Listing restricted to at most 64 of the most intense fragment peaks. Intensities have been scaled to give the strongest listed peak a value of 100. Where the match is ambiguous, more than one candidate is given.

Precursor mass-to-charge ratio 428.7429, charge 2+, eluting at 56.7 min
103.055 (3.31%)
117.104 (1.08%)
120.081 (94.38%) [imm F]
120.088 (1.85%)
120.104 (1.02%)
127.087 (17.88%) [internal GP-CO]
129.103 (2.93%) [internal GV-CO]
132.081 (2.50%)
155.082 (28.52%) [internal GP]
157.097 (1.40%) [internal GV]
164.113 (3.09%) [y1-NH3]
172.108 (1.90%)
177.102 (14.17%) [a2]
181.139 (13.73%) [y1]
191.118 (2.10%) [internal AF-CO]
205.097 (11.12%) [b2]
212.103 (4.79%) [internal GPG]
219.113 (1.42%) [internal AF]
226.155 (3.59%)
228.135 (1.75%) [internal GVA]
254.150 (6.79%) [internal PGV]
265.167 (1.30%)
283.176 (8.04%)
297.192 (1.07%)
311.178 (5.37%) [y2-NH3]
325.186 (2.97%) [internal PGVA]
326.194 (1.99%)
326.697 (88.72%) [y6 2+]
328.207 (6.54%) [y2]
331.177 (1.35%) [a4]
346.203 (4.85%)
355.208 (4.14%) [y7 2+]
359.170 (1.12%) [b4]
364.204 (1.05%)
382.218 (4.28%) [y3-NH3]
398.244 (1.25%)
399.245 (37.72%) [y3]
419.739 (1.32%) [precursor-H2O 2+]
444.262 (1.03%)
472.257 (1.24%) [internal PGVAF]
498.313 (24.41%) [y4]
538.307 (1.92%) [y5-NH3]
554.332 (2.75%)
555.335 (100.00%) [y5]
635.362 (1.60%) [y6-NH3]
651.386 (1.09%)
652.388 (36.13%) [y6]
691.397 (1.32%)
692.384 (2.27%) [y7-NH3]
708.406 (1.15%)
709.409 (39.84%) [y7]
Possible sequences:
#1 FGPGVAFR[Label:13C(6)] [99%]
Modified residues: a heavy SILAC label on R8 | Molecular formula: C35[13C]6H59N11O9 | Precursor error: +1.6 ppm | Explained intensity: 93% | Bonds covered: 7 of 7 | From protein: Keratin, type I cytoskeletal 19 (KRT19, P08727) | Position in protein: 25-32 | Residues the ladder does not order: none

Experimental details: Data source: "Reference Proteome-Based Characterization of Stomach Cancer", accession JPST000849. Organism: Homo sapiens. Conditions of this sample: strain: SNU-1; material: cells; health: stomach cancer; fraction: fraction 7. Cleaved with trypsin. Precursors were fragmented using HCD; instrument: Q Exactive.